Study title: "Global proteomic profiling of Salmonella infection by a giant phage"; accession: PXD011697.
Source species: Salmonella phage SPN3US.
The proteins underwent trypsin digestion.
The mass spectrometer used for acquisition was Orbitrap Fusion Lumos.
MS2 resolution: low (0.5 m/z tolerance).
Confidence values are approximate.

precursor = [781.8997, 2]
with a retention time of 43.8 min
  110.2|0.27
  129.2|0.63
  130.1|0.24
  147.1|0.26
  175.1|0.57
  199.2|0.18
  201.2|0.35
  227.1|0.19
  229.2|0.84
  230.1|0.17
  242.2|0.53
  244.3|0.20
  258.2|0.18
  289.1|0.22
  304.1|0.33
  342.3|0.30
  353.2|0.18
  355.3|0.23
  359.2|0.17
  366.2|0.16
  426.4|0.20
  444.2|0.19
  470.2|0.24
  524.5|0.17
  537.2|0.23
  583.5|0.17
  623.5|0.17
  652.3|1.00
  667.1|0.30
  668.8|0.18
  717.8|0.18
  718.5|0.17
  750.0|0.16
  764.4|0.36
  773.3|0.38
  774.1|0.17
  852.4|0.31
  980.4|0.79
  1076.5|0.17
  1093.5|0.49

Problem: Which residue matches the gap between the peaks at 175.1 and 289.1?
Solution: The step is 114.0; asparagine (N) has residue mass 114.0 and matches it.

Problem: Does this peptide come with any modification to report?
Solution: No, none to report.

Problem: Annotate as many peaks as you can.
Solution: 652.3 = y5, 229.2 = b2, 980.4 = y8, 175.1 = y1, 1093.5 = y9, 773.3 = p-H2O 2+, 764.4 = y6-NH3 or b7-H2O, 201.2 = a2, 852.4 = y7, 342.3 = b3, 110.2 = Imm-H, 470.2 = b4, 537.2 = y4-H2O, 289.1 = y2, 426.4 = y3 or y7 2+, 583.5 = b5, 1076.5 = y9-NH3

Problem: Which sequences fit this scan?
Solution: VEIQLQAEPEHNR
ID confidence: high

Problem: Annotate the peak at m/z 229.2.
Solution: At m/z 229.2: b2, corresponding to the first 2 residues (VE), charge 1+.

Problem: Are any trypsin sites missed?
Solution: Missed cleavages: none.